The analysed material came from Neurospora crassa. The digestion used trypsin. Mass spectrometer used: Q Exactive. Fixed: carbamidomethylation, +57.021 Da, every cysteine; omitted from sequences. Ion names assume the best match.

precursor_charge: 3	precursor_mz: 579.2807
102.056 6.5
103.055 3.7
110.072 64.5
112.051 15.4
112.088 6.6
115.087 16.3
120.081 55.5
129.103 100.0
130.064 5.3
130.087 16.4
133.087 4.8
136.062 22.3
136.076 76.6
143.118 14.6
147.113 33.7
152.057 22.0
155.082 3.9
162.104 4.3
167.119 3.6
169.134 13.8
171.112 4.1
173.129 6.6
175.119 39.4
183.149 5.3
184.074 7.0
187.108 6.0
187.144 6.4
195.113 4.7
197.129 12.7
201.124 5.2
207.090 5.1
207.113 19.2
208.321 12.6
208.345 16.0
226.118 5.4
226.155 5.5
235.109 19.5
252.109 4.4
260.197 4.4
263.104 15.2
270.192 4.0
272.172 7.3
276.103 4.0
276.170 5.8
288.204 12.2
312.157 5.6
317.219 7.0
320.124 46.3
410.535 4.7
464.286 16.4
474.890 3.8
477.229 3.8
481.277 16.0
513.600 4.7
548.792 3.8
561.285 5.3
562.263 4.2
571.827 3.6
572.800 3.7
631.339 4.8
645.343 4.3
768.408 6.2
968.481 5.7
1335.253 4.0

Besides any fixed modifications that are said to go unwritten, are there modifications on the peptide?
Modifications to report: none.

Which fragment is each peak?
102.056 [immonium E]; 110.072 [immonium H]; 112.088 [immonium R-NH3]; 120.081 [immonium F]; 136.076 [immonium Y]; 175.119 [y1]; 207.113 [a2]; 235.109 [b2]; 270.192 [y2-H2O]; 288.204 [y2]; 548.792 [y9^2]; 631.339 [y5]; 768.408 [y6]; 968.481 [y8]

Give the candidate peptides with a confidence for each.
- YAEEFKAEHDDLIR - secure, 99%

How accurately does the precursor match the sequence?
Error in ppm: -0.6 (calculated m/z 579.2810).

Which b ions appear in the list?
b2.

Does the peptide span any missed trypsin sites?
It contains 1, located after K6.